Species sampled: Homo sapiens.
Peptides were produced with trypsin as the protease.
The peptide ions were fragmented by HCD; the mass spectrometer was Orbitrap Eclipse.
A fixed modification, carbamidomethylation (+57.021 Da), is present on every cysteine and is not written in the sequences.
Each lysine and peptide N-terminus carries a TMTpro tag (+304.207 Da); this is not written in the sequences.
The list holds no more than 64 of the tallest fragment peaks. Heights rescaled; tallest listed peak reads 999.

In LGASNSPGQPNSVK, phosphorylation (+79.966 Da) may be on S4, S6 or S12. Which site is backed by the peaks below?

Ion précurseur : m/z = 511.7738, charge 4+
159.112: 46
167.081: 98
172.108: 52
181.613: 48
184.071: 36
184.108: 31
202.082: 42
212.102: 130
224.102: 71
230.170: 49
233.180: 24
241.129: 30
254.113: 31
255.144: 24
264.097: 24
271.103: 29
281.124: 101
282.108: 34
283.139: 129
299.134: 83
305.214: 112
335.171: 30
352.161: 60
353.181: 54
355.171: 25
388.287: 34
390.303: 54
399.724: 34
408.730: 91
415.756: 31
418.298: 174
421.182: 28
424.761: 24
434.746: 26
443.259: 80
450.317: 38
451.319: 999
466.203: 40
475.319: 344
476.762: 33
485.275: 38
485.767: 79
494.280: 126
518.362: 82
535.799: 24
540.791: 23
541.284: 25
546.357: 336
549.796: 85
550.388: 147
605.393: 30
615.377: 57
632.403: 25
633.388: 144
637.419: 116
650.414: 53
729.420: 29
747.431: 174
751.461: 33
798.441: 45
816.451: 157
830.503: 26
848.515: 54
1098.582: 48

A modification at S6 accounts for b4 at 633.388 and b5 at 747.431, whereas one at S4 does not. The fragment evidence, y3 at 637.419, y4 at 751.461 and y5 at 848.515, agrees with S6 but not with S12. S6 carries the modification: LGASNS[+79.9663]PGQPNSVK.

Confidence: confident
Fragment matches: {"y1 +K": 451.319, "y2 +V": 550.388, "y3 +S": 637.419, "y4 +N": 751.461, "y5 +P": 848.515, "y5²⁺": 424.761, "b1 +L": 418.298, "b2 +G": 475.319, "b3 +A": 546.357, "b4 +S": 633.388, "b5 +N": 747.431, "y5-H2O": 830.503, "y5-H2O²⁺": 415.756, "b4-H2O": 615.377, "b5-H2O": 729.420, "b6-H3PO4": 816.451, "b9-H3PO4": 1098.582, "a1": 390.303, "a3": 518.362, "a4": 605.393, "SN-H2O internal": 184.071, "PN-CO internal": 184.108, "SN internal": 202.082, "PN internal": 212.102, "PNS-H2O internal": 281.124, "PGQ internal": 283.139, "PNS internal": 299.134, "whole tag": 305.214}